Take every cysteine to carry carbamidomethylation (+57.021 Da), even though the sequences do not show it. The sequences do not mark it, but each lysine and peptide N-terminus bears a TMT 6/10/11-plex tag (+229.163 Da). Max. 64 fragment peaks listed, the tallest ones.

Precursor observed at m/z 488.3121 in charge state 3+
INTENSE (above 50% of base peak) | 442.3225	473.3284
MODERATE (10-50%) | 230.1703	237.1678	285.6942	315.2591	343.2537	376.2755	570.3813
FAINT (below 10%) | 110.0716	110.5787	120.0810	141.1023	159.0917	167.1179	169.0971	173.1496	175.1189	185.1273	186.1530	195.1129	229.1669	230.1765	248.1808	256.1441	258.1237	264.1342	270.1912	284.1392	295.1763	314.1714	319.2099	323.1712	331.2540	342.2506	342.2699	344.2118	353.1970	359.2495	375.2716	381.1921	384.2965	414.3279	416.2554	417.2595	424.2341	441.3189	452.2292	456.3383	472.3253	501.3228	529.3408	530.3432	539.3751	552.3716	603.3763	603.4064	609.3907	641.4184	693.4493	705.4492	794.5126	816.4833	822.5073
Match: IVPPWAPPK
Estimated confidence: 99%
PTMs: only the fixed ones
Theoretical neutral mass: 1461.9114 Da
Precursor error: +2.1 ppm
Backbone bonds with an ion: 7 of 8
Peak assignments: AP-CO internal (141.1023), W immonium (159.0917), PP-CO internal (167.1179), AP internal (169.0971), PP internal (195.1129), tag ion (230.1703), y2++ (237.1678), PW-CO internal (256.1441), WA internal (258.1237), PW internal (284.1392), y3++ (285.6942), a1 (315.2591), b1 (343.2537), y1-NH3 (359.2495), y1 (376.2755), PPW internal (381.1921), a2 (414.3279), b2 (442.3225), PPWA internal (452.2292), y2 (473.3284), b3 (539.3751), y3-H2O (552.3716), y3 (570.3813), y4 (641.4184), a5 (794.5126), b5 (822.5073)

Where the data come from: The sample derives from Homo sapiens. Sample conditions: run type: fraction series; material: cells; fraction: 8. Digestion was done with trypsin. Spectra from Q Exactive HF, fragmentation method HCD.